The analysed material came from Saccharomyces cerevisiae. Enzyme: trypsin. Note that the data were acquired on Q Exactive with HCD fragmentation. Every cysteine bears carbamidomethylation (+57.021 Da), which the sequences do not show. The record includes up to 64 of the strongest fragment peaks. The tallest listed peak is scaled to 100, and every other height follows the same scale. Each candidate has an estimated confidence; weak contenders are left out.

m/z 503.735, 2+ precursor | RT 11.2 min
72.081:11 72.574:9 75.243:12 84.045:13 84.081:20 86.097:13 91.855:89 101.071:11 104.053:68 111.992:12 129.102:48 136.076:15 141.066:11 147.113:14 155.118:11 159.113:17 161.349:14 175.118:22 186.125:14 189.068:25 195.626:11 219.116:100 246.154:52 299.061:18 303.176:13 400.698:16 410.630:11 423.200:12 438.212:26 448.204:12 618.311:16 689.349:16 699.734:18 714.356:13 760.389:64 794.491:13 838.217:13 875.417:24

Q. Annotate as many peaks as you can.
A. {"175.118": "y(1) +R", "246.154": "y(2) +A", "618.311": "y(5) +DKE", "689.349": "y(6) +A", "875.417": "y(8) +GE", "438.212": "y(8)^2", "189.068": "b(2) +MG", "400.698": "y(7)-H2O^2", "84.045": "immonium E-H2O", "84.081": "immonium K-NH3", "104.053": "immonium M"}

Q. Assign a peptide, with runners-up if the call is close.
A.
  MGEADKEAR, 99%

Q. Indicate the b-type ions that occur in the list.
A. b2.

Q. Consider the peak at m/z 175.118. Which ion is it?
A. The peak at m/z 175.118 belongs to y(1), i.e. the last residue (R), charge 1+.